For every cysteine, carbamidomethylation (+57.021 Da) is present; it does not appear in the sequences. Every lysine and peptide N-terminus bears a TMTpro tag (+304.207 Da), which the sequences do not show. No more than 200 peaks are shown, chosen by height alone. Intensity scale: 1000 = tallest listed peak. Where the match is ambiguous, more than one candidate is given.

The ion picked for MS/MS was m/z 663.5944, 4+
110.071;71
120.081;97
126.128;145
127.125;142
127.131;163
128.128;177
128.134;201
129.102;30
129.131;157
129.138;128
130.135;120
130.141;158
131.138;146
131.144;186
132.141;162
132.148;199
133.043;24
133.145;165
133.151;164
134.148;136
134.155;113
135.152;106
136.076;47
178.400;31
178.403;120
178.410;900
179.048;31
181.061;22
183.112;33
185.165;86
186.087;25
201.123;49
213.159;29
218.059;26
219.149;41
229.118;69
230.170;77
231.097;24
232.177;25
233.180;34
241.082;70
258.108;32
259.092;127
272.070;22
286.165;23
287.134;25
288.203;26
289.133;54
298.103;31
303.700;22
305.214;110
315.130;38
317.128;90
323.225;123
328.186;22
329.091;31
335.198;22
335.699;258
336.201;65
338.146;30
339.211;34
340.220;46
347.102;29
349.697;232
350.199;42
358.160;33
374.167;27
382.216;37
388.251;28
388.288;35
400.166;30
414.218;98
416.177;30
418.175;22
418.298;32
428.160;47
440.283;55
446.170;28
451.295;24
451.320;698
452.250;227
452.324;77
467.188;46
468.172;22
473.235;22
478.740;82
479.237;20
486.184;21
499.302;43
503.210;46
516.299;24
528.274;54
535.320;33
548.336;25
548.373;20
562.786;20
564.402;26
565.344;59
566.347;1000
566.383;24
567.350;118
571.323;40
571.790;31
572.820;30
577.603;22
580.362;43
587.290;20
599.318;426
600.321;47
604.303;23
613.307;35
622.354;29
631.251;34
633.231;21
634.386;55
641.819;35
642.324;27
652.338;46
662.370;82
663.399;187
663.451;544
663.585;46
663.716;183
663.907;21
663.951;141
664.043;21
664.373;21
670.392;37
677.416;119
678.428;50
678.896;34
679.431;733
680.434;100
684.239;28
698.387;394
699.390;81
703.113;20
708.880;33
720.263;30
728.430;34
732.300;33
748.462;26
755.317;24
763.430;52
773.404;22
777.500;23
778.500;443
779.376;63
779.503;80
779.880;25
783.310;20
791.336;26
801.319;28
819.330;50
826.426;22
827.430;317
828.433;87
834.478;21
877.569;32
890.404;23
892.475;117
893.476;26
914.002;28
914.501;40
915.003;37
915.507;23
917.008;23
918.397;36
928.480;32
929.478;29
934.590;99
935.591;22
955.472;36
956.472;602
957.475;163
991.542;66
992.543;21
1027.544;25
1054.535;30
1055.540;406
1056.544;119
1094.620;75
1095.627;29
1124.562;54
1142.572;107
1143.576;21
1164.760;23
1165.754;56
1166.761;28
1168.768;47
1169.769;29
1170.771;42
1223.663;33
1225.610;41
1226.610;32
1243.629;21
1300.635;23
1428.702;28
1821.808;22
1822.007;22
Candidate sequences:
1. M[Oxidation]FVEEVSTGQECGVVLDK [99%]
Elemental formula: C102[13C]14H189N23[15N]4O38S2
Theoretical neutral mass: 2650.3479 Da
Intensity explained: 64%
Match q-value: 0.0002
Source protein: Alanine--tRNA ligase, cytoplasmic (AARS1, P49588)
Protein positions: 514-531
Species: Homo sapiens
Stretches of unproven order: none
Assignments: [(451.32, "y1"), (566.35, "y2"), (679.43, "y3"), (340.22, "y3^2"), (778.50, "y4"), (877.57, "y5"), (934.59, "y6"), (1094.62, "y7"), (1223.66, "y8"), (452.25, "b1"), (599.32, "b2"), (698.39, "b3"), (827.43, "b4"), (956.47, "b5"), (1055.54, "b6"), (1142.57, "b7"), (1243.63, "b8"), (1300.64, "b9"), (1428.70, "b10"), (548.34, "y2-H2O"), (535.32, "b2-CH4SO"), (634.39, "b3-CH4SO"), (763.43, "b4-CH4SO"), (892.48, "b5-CH4SO"), (991.54, "b6-CH4SO"), (1124.56, "b7-H2O"), (1225.61, "b8-H2O"), (571.32, "a2"), (670.39, "a3"), (928.48, "a5"), (1027.54, "a6"), (185.17, "VL-CO internal"), (186.09, "GQ internal"), (201.12, "VE-CO internal"), (213.16, "VL internal"), (218.06, "CG internal"), (229.12, "VE internal"), (231.10, "EE-CO internal"), (241.08, "EE-H2O internal"), (258.11, "QE internal"), (259.09, "EE internal"), (287.13, "TGQ internal"), (315.13, "GQE internal"), (317.13, "CGV internal"), (328.19, "VLD internal"), (329.09, "ECG-H2O internal"), (347.10, "ECG internal"), (358.16, "VEE internal"), (374.17, "STGQ internal"), (416.18, "TGQE internal"), (446.17, "ECGV internal"), (120.08, "imm. F"), (133.04, "imm. C(cam)"), (305.21, "cleaved tag"), (126.13, "reporter"), (127.13, "reporter"), (127.13, "reporter"), (128.13, "reporter"), (128.13, "reporter"), (129.13, "reporter"), (129.14, "reporter"), (130.14, "reporter"), (130.14, "reporter"), (131.14, "reporter"), (131.14, "reporter"), (132.14, "reporter"), (132.15, "reporter"), (133.15, "reporter"), (133.15, "reporter"), (134.15, "reporter"), (134.16, "reporter"), (135.15, "reporter"), (452.32, "y1 13C"), (567.35, "y2 13C"), (600.32, "b2 13C"), (680.43, "y3 13C"), (699.39, "b3 13C"), (779.50, "y4 13C"), (828.43, "b4 13C"), (893.48, "b5-CH4SO 13C"), (929.48, "a5 13C"), (935.59, "y6 13C"), (957.48, "b5 13C"), (992.54, "b6-CH4SO 13C"), (1056.54, "b6 13C"), (1095.63, "y7 13C"), (1143.58, "b7 13C"), (1226.61, "b8-H2O 13C")]

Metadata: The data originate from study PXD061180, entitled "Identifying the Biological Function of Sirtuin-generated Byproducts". Sample: Homo sapiens. Conditions of this sample: strain: HCT116; material: cell lysate; extract: soluble fraction after 48-58 °C heat gradient; multiplexed treatments: water control, O-acetyl-ADP-ribose, ADP-ribose, nicotinamide, NAD, AMP (1 mM each). The sample was digested using trypsin. Fragmentation was carried out by HCD, with Orbitrap Fusion Lumos as the instrument.